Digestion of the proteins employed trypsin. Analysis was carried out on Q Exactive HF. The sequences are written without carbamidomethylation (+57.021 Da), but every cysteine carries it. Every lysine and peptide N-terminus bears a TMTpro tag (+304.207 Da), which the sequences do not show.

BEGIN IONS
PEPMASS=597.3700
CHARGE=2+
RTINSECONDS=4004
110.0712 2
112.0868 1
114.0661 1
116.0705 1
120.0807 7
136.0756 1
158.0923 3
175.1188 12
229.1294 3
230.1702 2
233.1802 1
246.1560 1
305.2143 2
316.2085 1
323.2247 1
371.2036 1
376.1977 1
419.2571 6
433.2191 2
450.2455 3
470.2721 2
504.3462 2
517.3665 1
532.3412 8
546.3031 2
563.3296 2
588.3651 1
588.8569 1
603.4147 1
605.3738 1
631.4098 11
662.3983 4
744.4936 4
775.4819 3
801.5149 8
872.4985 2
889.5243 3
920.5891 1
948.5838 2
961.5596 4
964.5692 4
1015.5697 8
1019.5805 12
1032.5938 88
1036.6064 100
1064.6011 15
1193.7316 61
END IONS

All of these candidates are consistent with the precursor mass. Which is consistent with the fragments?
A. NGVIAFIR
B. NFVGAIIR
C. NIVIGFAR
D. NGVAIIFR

NIVIGFAR, listed as C. Looking at matched b and y ions, we get 3 for A, 3 for B, 12 for C and 3 for D.

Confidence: 99%
Peak labels: [(175.1188, "y1"), (246.1560, "y2"), (450.2455, "y4"), (563.3296, "y5"), (662.3983, "y6"), (775.4819, "y7"), (419.2571, "b1"), (532.3412, "b2"), (631.4098, "b3"), (744.4936, "b4"), (801.5149, "b5"), (948.5838, "b6"), (158.0923, "y1-NH3"), (229.1294, "y2-NH3"), (376.1977, "y3-NH3"), (433.2191, "y4-NH3"), (546.3031, "y5-NH3"), (504.3462, "a2"), (603.4147, "a3"), (920.5891, "a6"), (588.3651, "p-H2O(2+)"), (588.8569, "p-NH3(2+)"), (1193.7316, "p"), (112.0868, "Imm-R-NH3"), (120.0807, "Imm-F"), (305.2143, "intact tag")]